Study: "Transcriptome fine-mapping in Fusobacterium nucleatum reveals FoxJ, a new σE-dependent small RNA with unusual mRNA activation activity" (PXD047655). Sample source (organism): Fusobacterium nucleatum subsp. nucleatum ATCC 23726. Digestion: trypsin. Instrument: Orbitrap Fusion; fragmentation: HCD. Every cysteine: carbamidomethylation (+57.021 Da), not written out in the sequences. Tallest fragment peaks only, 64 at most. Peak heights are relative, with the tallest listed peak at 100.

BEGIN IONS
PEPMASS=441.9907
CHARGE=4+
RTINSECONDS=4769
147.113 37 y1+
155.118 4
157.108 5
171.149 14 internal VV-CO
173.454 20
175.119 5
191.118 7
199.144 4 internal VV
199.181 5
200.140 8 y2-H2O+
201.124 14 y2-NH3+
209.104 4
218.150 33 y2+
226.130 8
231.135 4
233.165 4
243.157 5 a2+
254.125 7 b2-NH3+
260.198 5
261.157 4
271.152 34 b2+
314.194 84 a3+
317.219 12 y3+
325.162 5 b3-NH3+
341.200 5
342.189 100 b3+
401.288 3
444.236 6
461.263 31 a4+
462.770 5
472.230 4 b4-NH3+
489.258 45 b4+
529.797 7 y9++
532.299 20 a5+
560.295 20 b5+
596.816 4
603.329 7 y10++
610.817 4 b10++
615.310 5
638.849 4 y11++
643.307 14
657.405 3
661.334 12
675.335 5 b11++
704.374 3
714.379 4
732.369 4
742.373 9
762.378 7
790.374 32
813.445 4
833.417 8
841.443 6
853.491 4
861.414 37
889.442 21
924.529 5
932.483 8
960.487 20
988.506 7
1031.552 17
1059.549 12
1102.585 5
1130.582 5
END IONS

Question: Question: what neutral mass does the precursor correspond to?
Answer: First m/z − 1.00728, then × 4: 1763.934 Da.

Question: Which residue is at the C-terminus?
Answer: It is lysine (K).

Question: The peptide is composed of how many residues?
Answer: Length: 15 residues.

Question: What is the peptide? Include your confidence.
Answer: RNAFAFLRDEEVVAK (0.99)

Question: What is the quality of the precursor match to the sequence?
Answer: Calculation gives m/z 441.9902, hence an error of +1.0 ppm.

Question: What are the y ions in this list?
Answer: y1, y2, y3, y9, y10 and y11.